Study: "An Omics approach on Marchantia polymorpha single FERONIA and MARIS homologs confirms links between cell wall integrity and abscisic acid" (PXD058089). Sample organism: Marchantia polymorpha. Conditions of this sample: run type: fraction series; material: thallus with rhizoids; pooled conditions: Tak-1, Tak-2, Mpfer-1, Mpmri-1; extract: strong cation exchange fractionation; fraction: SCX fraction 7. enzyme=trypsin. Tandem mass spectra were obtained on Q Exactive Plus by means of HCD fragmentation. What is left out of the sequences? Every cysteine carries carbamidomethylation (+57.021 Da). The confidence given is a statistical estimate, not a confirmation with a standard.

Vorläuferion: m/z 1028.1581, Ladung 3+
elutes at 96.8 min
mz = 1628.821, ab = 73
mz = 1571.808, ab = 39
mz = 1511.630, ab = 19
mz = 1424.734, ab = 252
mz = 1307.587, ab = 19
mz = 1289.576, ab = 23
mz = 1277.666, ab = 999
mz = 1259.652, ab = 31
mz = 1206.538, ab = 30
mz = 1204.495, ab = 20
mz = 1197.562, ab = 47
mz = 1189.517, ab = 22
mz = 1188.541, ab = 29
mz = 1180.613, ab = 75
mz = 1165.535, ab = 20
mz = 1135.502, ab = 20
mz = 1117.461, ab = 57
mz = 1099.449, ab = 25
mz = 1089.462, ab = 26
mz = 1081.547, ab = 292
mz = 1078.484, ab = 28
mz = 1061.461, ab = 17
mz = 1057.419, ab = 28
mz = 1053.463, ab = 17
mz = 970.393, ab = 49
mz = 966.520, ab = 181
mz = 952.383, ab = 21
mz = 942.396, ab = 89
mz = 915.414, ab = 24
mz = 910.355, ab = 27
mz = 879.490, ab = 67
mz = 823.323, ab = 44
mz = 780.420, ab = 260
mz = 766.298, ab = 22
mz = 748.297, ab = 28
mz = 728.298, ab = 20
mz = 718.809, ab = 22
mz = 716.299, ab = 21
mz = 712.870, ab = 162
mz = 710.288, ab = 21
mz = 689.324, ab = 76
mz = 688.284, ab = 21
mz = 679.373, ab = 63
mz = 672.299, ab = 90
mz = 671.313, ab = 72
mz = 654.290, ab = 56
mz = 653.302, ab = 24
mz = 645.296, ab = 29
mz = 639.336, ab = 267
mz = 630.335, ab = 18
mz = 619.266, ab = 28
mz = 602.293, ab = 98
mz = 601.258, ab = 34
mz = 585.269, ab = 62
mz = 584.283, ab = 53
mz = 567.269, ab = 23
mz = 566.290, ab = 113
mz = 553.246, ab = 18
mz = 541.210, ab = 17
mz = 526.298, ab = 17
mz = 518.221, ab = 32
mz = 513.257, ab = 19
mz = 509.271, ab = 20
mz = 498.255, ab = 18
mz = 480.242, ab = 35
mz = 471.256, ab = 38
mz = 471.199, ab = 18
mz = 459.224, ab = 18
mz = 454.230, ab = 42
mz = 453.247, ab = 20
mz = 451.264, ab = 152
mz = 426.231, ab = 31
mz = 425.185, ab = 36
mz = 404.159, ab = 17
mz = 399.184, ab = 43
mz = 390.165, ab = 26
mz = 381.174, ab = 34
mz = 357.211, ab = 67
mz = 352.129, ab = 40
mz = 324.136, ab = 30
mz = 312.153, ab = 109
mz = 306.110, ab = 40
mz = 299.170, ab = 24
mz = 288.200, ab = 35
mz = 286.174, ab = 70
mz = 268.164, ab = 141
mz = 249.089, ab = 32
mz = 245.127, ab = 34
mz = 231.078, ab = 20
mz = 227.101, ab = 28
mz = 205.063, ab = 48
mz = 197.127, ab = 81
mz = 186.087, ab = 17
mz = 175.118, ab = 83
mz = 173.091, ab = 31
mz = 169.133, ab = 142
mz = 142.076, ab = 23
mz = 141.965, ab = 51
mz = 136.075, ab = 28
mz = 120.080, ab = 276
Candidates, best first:
1. ATIANMSPEYGATM[Oxidation]GFFPVDSVTLDYLR 0.99
PTMs: oxidation on M14
Precursor error: +2.0 ppm
Bond coverage: 25 of 27
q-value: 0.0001
Protein match: aconitate hydratase (AXG93_1409s1050, A0A176WHX0)
Residues: 532-559
Taxon: Marchantia polymorpha
Interpreted peaks:
120.080  immonium F
136.075  immonium Y
169.133  PV-28 internal
173.091  b2
175.118  y1
186.087  AN internal
197.127  PV internal
205.063  M[Oxidation]G internal
227.101  PE internal
231.078  TM[Oxidation]-18 internal
245.127  FP internal
249.089  TM[Oxidation] internal
268.164  b3-18
286.174  b3
288.200  y2
299.170  IAN internal
306.110  TM[Oxidation]G internal
312.153  PVD internal
352.129  M[Oxidation]GF internal
357.211  b4
390.165  PEY internal
399.184  PVDS internal
404.159  ANMS internal
451.264  y3
453.247  b5-18
454.230  b5-17
459.224  FPVD internal
471.256  b5
498.255  PVDSV internal
518.221  PEYGA internal
566.290  y4
584.283  b6-18
585.269  b6-17
602.293  b6
619.266  PEYGAT internal
630.335  y11-18^2
639.336  y11^2
671.313  b7-18
672.299  b7-17
679.373  y5
689.324  b7
712.870  y12^2
780.420  y6
879.490  y7
915.414  b9
966.520  y8
1061.461  b10-17
1078.484  b10
1081.547  y9
1135.502  b11
1180.613  y10
1189.517  b12-17
1197.562  y21^2
1206.538  b12
1259.652  y11-18
1277.666  y11
1289.576  b13-18
1307.587  b13
1424.734  y12
1511.630  b15
1571.808  y13
1628.821  y14